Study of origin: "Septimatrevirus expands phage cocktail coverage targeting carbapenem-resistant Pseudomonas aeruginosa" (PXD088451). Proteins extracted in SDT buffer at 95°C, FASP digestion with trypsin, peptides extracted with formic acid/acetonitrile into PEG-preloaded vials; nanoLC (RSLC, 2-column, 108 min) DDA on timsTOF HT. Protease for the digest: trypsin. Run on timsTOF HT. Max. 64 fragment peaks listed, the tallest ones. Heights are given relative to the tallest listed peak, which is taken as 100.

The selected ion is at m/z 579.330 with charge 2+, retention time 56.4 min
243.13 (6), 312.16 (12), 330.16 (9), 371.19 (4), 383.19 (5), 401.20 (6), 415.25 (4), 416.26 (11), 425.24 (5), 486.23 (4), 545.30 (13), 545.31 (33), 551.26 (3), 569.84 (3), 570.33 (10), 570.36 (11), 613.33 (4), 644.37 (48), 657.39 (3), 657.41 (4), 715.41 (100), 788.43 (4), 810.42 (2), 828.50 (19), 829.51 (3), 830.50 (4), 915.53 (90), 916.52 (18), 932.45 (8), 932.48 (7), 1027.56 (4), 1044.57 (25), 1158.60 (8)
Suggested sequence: IESLAVEQLR (confidence 99%)
PTMs: none | Molecular formula: C50H88N14O17 | Monoisotopic mass: 1156.6452 Da | Explained intensity: 77% | Backbone bonds with an ion: 7 of 9 | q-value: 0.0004
Matched peaks:
243.13 6 b2
312.16 12 b3-H2O
330.16 9 b3
371.19 4 internal EQL
383.19 5 n/a
401.20 6 internal ESLA
415.25 4 n/a
416.26 11 y3
425.24 5 b4-H2O
486.23 4 n/a
545.30 13 n/a
545.31 33 y4
551.26 3 n/a
569.84 3 n/a
570.33 10 p-H2O²⁺
570.36 11 n/a
613.33 4 n/a
644.37 48 y5
657.39 3 n/a
657.41 4 n/a
715.41 100 y6
788.43 4 n/a
810.42 2 n/a
828.50 19 y7
829.51 3 n/a
830.50 4 n/a
915.53 90 y8
916.52 18 n/a
932.45 8 n/a
932.48 7 n/a
1027.56 4 n/a
1044.57 25 y9
1158.60 8 n/a